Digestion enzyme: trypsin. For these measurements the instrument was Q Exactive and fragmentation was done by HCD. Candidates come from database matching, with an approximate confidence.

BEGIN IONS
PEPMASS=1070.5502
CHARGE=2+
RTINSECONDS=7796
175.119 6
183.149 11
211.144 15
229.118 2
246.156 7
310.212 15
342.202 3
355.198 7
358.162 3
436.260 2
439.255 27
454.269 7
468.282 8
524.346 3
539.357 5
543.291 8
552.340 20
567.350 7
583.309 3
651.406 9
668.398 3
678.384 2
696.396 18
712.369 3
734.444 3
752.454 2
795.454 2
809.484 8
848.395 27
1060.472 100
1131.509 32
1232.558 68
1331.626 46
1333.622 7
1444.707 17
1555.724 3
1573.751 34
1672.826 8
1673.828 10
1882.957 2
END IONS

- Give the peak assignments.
  * 175.119 = y1 +R
* 246.156 = y2 +A
* 543.291 = y5 +PAE
* 848.395 = y8 +MSS
* 1060.472 = y10 +PD
* 1131.509 = y11 +A
* 1232.558 = y12 +T
* 1331.626 = y13 +V
* 1444.707 = y14 +I
* 1573.751 = y15 +E
* 1672.826 = y16 +V
* 1882.957 = y18 +PL
* 355.198 = b4
* 468.282 = b5 +L
* 567.350 = b6 +V
* 696.396 = b7 +E
* 809.484 = b8 +I
* 678.384 = b7-H2O
* 539.357 = a6
* 668.398 = a7
* 183.149 = int IP-CO
* 211.144 = int IP
* 229.118 = int VE
* 310.212 = int PLV
* 342.202 = int LVE
* 439.255 = int PLVE
* 552.340 = int PLVEI
* 651.406 = int PLVEIV
* 1673.828 = y16 isotope

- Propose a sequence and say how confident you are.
  SGIPLVEIVTAPDMSSPAEAR [99%]

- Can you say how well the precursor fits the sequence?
  Theory gives m/z 1070.5514; the error is then -1.1 ppm.

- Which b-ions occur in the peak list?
  b4, b5, b6, b7 and b8.